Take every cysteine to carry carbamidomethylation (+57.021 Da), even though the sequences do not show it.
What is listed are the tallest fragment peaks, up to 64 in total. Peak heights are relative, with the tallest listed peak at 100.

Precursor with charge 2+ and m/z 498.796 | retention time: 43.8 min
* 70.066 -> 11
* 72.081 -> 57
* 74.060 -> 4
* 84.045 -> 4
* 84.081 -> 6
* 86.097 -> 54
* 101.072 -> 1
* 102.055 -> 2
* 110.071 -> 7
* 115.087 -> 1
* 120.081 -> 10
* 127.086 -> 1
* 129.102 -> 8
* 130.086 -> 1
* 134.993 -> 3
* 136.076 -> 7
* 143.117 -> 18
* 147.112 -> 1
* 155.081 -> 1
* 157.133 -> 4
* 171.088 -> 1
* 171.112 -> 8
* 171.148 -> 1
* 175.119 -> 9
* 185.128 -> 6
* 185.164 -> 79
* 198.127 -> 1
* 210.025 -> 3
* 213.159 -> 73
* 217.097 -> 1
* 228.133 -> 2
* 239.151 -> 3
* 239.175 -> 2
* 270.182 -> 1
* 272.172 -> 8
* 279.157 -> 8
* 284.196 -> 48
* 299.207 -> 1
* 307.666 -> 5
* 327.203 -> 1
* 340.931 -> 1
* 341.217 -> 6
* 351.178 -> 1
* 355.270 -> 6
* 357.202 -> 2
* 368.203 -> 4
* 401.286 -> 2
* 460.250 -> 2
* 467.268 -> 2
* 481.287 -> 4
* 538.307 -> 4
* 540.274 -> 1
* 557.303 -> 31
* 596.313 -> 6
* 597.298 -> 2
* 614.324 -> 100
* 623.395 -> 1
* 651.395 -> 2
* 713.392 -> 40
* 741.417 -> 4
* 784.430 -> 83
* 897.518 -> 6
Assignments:
614.324	y5
784.430	y7
185.164	a2
213.159	b2
72.081	Imm-V
86.097	Imm-L/I
143.117	int. LG-CO
70.066	Imm-P
175.119	y1
272.172	y2
171.112	int. LG
596.313	y5-H2O
307.666	y5++
597.298	y5-NH3
228.133	int. NL
270.182	int. VLG
Leading candidate: LVLGNLDPR
Est. probability: 0.75
Precursor neutral mass: 995.577 Da

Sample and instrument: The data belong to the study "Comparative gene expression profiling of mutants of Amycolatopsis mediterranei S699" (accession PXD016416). The sample material stems from Amycolatopsis mediterranei S699. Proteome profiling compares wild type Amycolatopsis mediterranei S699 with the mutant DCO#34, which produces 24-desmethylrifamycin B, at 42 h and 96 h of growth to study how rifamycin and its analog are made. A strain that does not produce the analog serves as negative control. Sample conditions: material: cells. The peptides result from digestion with trypsin. Mass spectrometer: Q Exactive.